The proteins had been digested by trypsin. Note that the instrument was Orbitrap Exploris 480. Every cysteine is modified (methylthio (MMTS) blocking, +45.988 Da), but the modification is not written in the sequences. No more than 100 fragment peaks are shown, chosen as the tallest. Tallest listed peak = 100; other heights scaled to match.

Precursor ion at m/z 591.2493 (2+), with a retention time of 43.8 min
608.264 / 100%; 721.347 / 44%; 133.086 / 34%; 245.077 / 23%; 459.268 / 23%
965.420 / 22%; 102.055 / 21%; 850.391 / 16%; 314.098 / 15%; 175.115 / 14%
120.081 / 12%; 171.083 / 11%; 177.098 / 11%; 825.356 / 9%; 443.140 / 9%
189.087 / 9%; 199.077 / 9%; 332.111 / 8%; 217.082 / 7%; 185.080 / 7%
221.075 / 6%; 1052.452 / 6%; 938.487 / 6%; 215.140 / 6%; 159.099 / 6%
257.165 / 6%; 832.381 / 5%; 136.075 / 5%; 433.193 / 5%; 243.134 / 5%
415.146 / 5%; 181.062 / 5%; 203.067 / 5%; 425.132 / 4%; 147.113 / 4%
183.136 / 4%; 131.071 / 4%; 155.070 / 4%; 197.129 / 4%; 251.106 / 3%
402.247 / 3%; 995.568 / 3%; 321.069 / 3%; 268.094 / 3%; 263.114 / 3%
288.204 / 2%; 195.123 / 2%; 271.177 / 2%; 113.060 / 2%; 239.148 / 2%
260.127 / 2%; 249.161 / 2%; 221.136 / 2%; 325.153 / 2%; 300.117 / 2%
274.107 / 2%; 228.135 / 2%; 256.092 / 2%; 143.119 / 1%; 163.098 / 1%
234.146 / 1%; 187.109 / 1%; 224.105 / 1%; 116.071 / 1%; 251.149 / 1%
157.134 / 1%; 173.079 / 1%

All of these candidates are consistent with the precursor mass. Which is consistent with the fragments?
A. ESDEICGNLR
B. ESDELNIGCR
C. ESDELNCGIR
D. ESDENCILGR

A, i.e. ESDEICGNLR. Compare the matched b and y ions: 10 for A, 7 for B, 8 for C and 6 for D.

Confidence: 99%
Labelled peaks: {"608.26": "y5+", "721.35": "y6+", "245.08": "internal DE", "459.27": "y4+", "965.42": "y8+", "102.06": "a1+", "850.39": "y7+", "314.10": "b3-H2O+", "443.14": "b4-H2O+", "189.09": "a2+", "332.11": "b3+", "217.08": "b2+", "1052.45": "y9+", "215.14": "internal EI-CO", "832.38": "y7-H2O+", "243.13": "internal EI", "203.07": "internal SD", "402.25": "y3+", "321.07": "internal CGN", "288.20": "y2+", "271.18": "y2-NH3+", "228.14": "internal NL"}